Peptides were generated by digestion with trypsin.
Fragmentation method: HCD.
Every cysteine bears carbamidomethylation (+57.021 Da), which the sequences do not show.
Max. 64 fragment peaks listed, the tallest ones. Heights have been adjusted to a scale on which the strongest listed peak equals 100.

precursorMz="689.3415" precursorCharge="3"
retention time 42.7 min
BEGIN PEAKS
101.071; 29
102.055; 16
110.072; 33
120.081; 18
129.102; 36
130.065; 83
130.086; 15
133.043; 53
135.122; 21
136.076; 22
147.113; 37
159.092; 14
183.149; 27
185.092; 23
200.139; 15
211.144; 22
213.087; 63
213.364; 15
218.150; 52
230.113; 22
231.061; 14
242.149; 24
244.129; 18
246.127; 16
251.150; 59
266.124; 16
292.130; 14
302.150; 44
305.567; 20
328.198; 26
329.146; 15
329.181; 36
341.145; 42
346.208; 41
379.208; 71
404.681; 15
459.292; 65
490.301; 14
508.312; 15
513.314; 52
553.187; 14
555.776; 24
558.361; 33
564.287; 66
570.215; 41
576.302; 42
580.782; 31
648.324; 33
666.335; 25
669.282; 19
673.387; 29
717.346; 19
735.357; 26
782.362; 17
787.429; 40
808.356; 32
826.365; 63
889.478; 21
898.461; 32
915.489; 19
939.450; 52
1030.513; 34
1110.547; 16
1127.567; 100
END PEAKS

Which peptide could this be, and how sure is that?
LHQWTCLPDQNDVIQAK (99%)

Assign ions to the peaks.
147.11 -> y1 | 218.15 -> y2 | 346.21 -> y3 | 459.29 -> y4 | 558.36 -> y5 | 673.39 -> y6 | 787.43 -> y7 | 915.49 -> y8 | 1030.51 -> y9 | 1127.57 -> y10 | 564.29 -> y10++ | 251.15 -> b2 | 379.21 -> b3 | 666.34 -> b5 | 826.37 -> b6 | 939.45 -> b7 | 129.10 -> y1-H2O | 130.09 -> y1-NH3 | 200.14 -> y2-H2O | 328.20 -> y3-H2O | 329.18 -> y3-NH3 | 898.46 -> y8-NH3 | 1110.55 -> y10-NH3 | 555.78 -> y10-NH3++ | 648.32 -> b5-H2O | 808.36 -> b6-H2O | 404.68 -> b6-H2O++ | 183.15 -> int. LP-CO | 185.09 -> int. PD-CO | 211.14 -> int. LP | 213.09 -> int. PD | 242.15 -> int. IQ | 266.12 -> int. HQ | 329.15 -> int. NDV | 341.15 -> int. PDQ | 570.22 -> int. PDQND | 669.28 -> int. PDQNDV | 101.07 -> imm. Q | 110.07 -> imm. H | 133.04 -> imm. C(cam) | 159.09 -> imm. W

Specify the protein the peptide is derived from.
Nebulin (Neb, A0A571BF58), residues 2380 to 2396.